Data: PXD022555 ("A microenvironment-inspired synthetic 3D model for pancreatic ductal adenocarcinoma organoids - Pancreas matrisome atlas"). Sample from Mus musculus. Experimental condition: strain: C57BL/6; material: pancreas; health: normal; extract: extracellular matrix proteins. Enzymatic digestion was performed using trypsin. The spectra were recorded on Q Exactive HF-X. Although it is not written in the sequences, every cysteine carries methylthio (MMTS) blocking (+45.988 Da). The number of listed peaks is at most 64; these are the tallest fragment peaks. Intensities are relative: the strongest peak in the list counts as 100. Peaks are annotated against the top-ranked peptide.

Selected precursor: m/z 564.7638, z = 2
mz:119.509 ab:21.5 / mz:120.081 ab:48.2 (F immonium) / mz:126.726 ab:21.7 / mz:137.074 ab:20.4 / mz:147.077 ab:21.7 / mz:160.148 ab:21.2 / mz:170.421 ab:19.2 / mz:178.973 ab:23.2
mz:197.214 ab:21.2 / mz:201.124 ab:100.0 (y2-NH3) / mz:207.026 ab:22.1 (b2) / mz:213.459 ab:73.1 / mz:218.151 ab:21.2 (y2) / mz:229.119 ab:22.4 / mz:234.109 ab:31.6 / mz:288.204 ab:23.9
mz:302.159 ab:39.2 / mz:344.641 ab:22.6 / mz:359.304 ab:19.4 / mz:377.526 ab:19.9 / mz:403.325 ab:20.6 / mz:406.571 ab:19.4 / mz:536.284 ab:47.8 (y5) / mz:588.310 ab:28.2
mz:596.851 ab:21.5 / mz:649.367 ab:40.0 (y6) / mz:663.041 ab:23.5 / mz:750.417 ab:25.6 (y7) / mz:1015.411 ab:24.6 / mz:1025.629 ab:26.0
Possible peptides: {"GCTATLGNFAK": "almost certain, 99%"}
Precursor error: +2.4 ppm; Measured neutral mass: 1127.513 Da